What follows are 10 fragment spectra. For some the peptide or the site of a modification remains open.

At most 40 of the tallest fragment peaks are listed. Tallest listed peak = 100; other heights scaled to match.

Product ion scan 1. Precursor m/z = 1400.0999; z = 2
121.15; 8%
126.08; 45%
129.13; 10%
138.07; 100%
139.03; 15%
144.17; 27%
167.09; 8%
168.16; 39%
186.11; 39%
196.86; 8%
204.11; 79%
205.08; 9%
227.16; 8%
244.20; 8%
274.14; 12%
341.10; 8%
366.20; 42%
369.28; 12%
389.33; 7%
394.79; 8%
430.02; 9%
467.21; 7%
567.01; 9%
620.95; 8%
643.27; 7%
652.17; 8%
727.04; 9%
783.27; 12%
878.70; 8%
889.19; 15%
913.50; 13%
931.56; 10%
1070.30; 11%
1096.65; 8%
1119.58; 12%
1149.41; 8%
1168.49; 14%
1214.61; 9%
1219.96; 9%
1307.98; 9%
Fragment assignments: no ion series assigned
Suggested sequence: unidentified

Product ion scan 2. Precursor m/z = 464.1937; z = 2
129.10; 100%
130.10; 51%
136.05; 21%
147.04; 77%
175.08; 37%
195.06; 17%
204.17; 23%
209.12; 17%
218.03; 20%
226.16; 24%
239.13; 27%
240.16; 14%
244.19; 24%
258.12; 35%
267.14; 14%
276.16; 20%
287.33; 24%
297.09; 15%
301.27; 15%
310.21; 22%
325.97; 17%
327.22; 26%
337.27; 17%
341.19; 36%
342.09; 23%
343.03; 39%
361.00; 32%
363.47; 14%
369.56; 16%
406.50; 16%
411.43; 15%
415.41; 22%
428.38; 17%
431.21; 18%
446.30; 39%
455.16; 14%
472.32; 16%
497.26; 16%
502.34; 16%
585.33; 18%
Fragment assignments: 147.04 y1 +K, 341.19 y3 +PP, 428.38 y4 +S, 258.12 y5^2 +S, 337.27 y7^2 +SA, 129.10 y1-H2O, 226.16 y2-H2O, 244.19 y2 or b3-H3PO4, 415.41 precursor-H3PO4^2, 455.16 precursor-H2O^2
Suggested sequence: S(+79.97)SSASSPPK
Confidence: 0.20
Could also be: SSS(+79.97)ASSPPK, probability 0.20; SS(+79.97)SASSPPK, probability 0.20; SSSAS(+79.97)SPPK, probability 0.05; something else, probability 0.35

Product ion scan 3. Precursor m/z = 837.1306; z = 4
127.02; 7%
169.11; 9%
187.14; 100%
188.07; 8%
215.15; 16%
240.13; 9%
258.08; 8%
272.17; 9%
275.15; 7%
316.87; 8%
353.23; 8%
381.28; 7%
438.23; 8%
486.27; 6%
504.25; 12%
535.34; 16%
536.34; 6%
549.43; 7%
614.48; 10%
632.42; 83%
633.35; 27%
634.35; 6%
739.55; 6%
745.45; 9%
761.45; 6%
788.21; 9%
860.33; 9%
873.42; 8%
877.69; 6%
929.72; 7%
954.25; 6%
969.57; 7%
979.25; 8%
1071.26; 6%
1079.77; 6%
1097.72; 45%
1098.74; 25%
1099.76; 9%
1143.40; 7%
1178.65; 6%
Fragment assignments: no ion series assigned
Suggested sequence: no confident match

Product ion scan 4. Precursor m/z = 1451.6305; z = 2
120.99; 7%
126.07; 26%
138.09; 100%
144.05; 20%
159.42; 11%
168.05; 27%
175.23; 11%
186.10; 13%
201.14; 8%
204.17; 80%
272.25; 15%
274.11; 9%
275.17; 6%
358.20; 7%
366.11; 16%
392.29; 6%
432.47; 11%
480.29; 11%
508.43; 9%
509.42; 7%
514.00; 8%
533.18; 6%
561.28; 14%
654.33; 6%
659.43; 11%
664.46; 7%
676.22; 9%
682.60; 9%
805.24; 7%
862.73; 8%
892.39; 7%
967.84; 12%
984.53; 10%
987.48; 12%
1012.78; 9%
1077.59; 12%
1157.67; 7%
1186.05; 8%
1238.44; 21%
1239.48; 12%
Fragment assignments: no ion series assigned
Suggested sequence: unidentified

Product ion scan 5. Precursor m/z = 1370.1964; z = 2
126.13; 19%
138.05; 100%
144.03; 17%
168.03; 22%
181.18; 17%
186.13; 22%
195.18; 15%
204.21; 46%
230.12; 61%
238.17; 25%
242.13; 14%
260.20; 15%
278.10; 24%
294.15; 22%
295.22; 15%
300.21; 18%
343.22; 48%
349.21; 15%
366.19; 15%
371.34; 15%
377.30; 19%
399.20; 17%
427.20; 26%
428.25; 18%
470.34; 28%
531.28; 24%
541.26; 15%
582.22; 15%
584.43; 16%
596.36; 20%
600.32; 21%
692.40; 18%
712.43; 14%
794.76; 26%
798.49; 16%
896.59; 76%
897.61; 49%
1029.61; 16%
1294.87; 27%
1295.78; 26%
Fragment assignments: no ion series assigned
Suggested sequence: no peptide assigned

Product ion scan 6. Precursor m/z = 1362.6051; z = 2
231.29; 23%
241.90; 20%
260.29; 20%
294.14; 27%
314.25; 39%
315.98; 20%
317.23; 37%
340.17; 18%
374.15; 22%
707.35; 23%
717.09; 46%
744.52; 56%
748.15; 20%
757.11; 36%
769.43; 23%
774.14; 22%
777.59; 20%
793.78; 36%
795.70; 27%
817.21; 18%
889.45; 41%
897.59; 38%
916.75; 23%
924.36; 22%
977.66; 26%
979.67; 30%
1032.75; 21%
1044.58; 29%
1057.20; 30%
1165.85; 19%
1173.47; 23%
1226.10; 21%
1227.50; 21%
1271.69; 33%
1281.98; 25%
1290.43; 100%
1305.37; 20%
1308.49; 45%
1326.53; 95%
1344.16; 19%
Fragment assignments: no ion series assigned
Suggested sequence: none found

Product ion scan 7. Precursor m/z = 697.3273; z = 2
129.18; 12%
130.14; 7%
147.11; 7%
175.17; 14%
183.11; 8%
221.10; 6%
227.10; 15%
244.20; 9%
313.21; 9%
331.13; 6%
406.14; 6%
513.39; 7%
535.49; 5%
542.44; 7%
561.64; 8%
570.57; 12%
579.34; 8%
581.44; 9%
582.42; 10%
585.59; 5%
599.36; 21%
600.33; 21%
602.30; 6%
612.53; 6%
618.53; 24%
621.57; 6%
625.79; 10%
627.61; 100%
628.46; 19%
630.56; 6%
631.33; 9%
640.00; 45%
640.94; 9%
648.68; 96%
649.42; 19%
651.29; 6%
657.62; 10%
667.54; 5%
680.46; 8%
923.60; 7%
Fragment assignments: no ion series assigned
Suggested sequence: none found

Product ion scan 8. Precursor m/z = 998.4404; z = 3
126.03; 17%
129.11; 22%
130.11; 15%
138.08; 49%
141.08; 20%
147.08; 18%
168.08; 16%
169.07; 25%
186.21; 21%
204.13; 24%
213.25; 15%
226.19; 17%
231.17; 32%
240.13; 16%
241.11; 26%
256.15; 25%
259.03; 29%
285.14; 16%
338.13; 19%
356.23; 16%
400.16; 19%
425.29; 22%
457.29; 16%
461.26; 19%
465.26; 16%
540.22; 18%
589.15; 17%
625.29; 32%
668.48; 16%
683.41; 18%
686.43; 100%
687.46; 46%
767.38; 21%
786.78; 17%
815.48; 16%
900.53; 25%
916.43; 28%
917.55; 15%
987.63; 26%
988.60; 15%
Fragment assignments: no ion series assigned
Suggested sequence: no peptide assigned

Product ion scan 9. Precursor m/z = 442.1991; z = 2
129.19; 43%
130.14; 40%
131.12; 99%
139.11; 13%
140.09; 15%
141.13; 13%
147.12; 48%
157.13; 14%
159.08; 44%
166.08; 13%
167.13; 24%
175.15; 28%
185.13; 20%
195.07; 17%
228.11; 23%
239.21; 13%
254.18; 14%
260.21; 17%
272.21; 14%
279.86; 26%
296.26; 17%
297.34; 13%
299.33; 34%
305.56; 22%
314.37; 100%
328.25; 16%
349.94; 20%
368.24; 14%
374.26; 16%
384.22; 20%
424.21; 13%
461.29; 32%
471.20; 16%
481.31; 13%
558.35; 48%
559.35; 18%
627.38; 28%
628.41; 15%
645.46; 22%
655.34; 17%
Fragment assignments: 147.12 y1 +K, 260.21 y2 +I, 374.26 y3 +N, 461.29 y4 +S, 558.35 y5 +P, 279.86 y5^2, 159.08 b2 +SA, 129.19 y1-H2O, 627.38 y6-H3PO4, 314.37 y6-H3PO4^2, 228.11 b3-H3PO4, 131.12 a2, 559.35 y5 isotope, 628.41 y6-H3PO4 isotope
Suggested sequence: SAS(+79.97)PSNIK
Confidence: 0.85
Could also be: S(+79.97)ASPSNIK, probability 0.10

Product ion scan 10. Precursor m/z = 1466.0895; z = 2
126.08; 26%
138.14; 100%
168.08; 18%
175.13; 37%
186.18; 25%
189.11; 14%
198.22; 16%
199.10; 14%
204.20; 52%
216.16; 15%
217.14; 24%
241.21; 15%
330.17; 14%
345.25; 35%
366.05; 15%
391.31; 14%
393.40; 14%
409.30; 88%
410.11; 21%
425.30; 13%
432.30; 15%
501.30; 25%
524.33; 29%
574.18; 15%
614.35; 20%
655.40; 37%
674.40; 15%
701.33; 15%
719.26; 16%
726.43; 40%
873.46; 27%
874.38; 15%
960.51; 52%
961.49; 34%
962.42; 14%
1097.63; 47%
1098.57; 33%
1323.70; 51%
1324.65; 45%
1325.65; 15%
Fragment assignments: no ion series assigned
Suggested sequence: unidentified

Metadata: Origin (species): Mus musculus. The data come from Orbitrap Fusion Lumos. The fragment scans are low resolution (about ±0.5 m/z).